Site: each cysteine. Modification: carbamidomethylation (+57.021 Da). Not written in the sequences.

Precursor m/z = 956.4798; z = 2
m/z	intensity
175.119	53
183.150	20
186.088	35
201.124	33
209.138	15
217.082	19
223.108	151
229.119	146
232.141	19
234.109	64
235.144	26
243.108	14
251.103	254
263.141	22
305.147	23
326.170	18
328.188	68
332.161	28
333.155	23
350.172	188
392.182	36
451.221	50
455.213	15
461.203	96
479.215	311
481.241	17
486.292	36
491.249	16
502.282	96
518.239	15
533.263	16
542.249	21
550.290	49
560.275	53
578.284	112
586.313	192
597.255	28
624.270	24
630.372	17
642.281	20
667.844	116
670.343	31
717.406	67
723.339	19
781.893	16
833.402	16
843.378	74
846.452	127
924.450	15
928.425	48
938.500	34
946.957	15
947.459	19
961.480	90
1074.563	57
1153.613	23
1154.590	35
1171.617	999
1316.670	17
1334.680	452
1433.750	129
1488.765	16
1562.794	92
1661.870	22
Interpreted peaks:
- 175.119: y1 +R
- 502.282: y4 +PVM
- 630.372: y5 +K
- 717.406: y6 +S
- 846.452: y7 +E
- 961.480: y8 +D
- 481.241: y8 2+
- 1074.563: y9 +I
- 1171.617: y10 +P
- 586.313: y10 2+
- 1334.680: y11 +Y
- 667.844: y11 2+
- 1433.750: y12 +V
- 1562.794: y13 +E
- 781.893: y13 2+
- 1661.870: y14 +V
- 251.103: b2 +SY
- 350.172: b3 +V
- 479.215: b4 +E
- 578.284: b5 +V
- 1153.613: y10-H2O
- 1154.590: y10-NH3
- 1316.670: y11-H2O
- 332.161: b3-H2O
- 461.203: b4-H2O
- 560.275: b5-H2O
- 723.339: b6-H2O
- 223.108: a2
- 451.221: a4
- 550.290: a5
- 201.124: internal VE-CO
- 217.082: internal ES
- 229.119: internal VE
- 235.144: internal YV-CO
- 263.141: internal YV
- 326.170: internal PID
- 328.188: internal VEV
- 392.182: internal YVE
- 455.213: internal PIDE
- 491.249: internal YVEV
- 542.249: internal PIDES
- 670.343: internal PIDESK
Possible peptides:
#1 SYVEVYPIDESKPVMR (99%)
Modified residues: none
Backbone bonds with an ion: 12 of 15
From protein: Uncharacterized protein (A0A8R2GBH3)
Stretches of unproven order: S1-Y2, P13-M15

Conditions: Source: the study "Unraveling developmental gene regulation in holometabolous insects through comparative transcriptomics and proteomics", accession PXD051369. Sample source (organism): Bombyx mori. Sample conditions: material: whole animal; time: pupa, day 3 post-pupation; stage: pupa. Proteolysis: trypsin. Peptides were fragmented with HCD and the spectra were recorded on Orbitrap Exploris 480.